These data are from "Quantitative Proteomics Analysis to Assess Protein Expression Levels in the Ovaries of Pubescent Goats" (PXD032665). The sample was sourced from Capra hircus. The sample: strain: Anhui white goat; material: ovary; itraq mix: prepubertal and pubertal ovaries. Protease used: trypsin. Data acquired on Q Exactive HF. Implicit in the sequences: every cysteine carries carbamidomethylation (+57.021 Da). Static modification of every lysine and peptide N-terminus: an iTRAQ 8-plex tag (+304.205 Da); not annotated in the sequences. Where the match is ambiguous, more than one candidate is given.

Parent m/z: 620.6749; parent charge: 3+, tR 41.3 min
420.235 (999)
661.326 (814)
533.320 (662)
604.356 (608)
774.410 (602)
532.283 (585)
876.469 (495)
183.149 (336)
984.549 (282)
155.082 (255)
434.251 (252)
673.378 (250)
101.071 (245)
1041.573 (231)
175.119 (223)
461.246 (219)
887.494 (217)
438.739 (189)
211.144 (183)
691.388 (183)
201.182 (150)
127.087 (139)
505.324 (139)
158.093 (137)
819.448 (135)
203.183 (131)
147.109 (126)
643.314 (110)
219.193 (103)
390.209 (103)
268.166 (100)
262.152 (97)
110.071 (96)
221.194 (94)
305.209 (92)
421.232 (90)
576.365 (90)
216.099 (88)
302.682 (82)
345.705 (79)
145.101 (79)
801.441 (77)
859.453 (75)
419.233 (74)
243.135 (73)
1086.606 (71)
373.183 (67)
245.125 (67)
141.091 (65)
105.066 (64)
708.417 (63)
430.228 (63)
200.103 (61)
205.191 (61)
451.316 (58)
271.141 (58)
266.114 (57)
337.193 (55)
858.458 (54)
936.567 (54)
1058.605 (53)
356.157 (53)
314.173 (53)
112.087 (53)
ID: DLASQGPLLEAAQSR
Match confidence: firm, 99%
Modified residues: only the fixed ones; Molecular formula: C72[13C]7H134N23[15N]O27; Calculated mass: 1859.0055 Da; Protein match: Hydroxysteroid 17-beta dehydrogenase 1 (HSD17B1, A0A8C2P600); Precursor neutral mass: 1859.003 Da; Residues whose order the peaks leave open: none
Peak annotations: 101.071 immonium Q, 112.087 immonium R-NH3, 127.087 internal-GP-CO, 155.082 internal-GP, 158.093 y1-NH3+, 175.119 y1+, 183.149 internal-PL-CO, 200.103 internal-AQ, 211.144 internal-PL, 216.099 internal-SQ, 243.135 internal-LE, 245.125 y2-NH3+, 262.152 y2+, 268.166 internal-GPL, 271.141 internal-AAQ, 314.173 internal-LEA, 373.183 y3-NH3+, 390.209 y3+, 420.235 b1+, 461.246 y4+, 505.324 a2+, 532.283 y5+, 533.320 b2+, 576.365 a3+, 604.356 b3+, 643.314 y6-H2O+, 661.326 y6+, 673.378 b4-H2O+, 691.388 b4+, 774.410 y7+, 801.441 b5-H2O+, 819.448 b5+, 858.458 b6-H2O+, 859.453 b6-NH3+, 876.469 b6+, 887.494 y8+, 984.549 y9+, 1041.573 y10+, 1086.606 b8+